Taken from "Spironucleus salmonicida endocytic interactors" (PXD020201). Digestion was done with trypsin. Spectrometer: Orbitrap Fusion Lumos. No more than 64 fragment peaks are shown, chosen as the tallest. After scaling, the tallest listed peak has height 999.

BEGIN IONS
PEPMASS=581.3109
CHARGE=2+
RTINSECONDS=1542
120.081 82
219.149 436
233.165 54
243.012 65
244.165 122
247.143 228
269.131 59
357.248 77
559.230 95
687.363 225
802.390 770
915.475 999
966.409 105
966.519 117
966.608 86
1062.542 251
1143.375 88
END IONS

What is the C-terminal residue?
Lysine (K).

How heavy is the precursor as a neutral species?
Applying (m/z − 1.00728) × 2 yields 1160.607 Da.

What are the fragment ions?
915.475 y8, 802.390 y7, 219.149 a2, 1062.542 y9, 247.143 b2, 687.363 y6, 244.165 y2, 120.081 imm(F), 357.248 y3

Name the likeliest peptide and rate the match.
VFIDQSDLPK [very high, 99%]

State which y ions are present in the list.
y2, y3, y6, y7, y8 and y9.

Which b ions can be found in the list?
b2.

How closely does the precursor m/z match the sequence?
Computed m/z 581.3111, giving -0.4 ppm error.

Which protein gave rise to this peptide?
Uncharacterized protein (SS50377_15104, V6LW95), residues 234 to 243.